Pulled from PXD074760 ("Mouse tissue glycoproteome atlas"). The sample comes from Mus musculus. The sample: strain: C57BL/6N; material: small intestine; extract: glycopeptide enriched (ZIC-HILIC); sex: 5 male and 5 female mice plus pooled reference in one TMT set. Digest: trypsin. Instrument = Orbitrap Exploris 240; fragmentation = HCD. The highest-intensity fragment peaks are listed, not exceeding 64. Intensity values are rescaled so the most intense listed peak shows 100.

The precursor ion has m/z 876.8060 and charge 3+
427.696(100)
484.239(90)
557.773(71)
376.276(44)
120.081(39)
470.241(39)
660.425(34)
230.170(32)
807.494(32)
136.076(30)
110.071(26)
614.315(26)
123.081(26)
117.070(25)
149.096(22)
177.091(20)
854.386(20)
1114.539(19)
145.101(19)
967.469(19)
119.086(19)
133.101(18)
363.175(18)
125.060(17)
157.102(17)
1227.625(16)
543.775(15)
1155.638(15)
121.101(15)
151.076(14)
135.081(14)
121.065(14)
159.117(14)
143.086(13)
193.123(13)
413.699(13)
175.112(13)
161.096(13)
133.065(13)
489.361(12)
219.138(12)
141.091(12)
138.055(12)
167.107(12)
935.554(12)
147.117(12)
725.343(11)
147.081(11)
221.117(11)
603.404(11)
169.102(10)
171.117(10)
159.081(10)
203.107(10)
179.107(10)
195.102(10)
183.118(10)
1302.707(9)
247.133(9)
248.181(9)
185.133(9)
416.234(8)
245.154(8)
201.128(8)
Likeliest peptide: [+229.1629]-ADHGDEIFLVFGYQFGNIK[+229.1629]
ID confidence: 0.99
Could also be: n/a
Modifications: a TMT 6/10/11-plex tag on the N-terminus and a TMT 6/10/11-plex tag on K19
Mass error: +6.5 ppm
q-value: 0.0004
Species: Mus musculus
Observed mass: 2627.396 Da
Labelled peaks:
427.696(100) <b6²⁺>
484.239(90) <b7²⁺>
557.773(71) <b8²⁺>
376.276(44) <y1>
120.081(39) <F immonium>
470.241(39) <?>
660.425(34) <y4>
230.170(32) <tag ion>
807.494(32) <y5>
136.076(30) <Y immonium>
110.071(26) <H immonium>
614.315(26) <b9²⁺>
123.081(26) <?>
117.070(25) <?>
149.096(22) <?>
177.091(20) <?>
854.386(20) <b6>
1114.539(19) <b8>
145.101(19) <?>
967.469(19) <b7>
119.086(19) <?>
133.101(18) <?>
363.175(18) <b5²⁺>
125.060(17) <?>
157.102(17) <?>
1227.625(16) <b9>
543.775(15) <?>
1155.638(15) <y8>
121.101(15) <?>
151.076(14) <?>
135.081(14) <?>
121.065(14) <?>
159.117(14) <?>
143.086(13) <?>
193.123(13) <?>
413.699(13) <?>
175.112(13) <?>
161.096(13) <?>
133.065(13) <?>
489.361(12) <y2>
219.138(12) <?>
141.091(12) <?>
138.055(12) <?>
167.107(12) <?>
935.554(12) <y6>
147.117(12) <?>
725.343(11) <b5>
147.081(11) <?>
221.117(11) <?>
603.404(11) <y3>
169.102(10) <?>
171.117(10) <?>
159.081(10) <?>
203.107(10) <?>
179.107(10) <?>
195.102(10) <?>
183.118(10) <?>
1302.707(9) <y9>
247.133(9) <?>
248.181(9) <?>
185.133(9) <?>
416.234(8) <b2>
245.154(8) <?>
201.128(8) <?>